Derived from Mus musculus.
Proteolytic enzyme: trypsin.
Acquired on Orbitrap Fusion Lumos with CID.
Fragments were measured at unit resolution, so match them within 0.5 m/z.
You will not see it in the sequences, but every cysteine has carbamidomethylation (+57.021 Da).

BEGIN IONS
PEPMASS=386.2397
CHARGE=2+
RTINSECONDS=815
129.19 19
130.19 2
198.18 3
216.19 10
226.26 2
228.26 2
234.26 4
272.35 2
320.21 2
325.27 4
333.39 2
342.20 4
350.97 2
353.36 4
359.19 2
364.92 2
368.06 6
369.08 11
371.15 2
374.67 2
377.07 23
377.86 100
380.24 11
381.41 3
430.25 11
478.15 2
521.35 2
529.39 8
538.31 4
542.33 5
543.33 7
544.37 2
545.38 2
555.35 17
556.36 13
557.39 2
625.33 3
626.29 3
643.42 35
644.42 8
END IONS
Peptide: KNVPVSK (firm, 99%)
Modifications: none | Monoisotopic mass: 770.4650 Da | Cleavages seen: 4 of 6 | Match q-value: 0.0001 | Residues whose order the peaks leave open: P4-V5, S6-K7
Peak annotations: 234.26 -> y(2) | 430.25 -> y(4) | 529.39 -> y(5) | 643.42 -> y(6) | 342.20 -> b(3) | 538.31 -> b(5) | 129.19 -> y(1)-H2O | 226.26 -> b(2)-NH3 | 325.27 -> b(3)-NH3 | 521.35 -> b(5)-NH3 | 377.07 -> parent-H2O 2+ | 644.42 -> y(6) iso1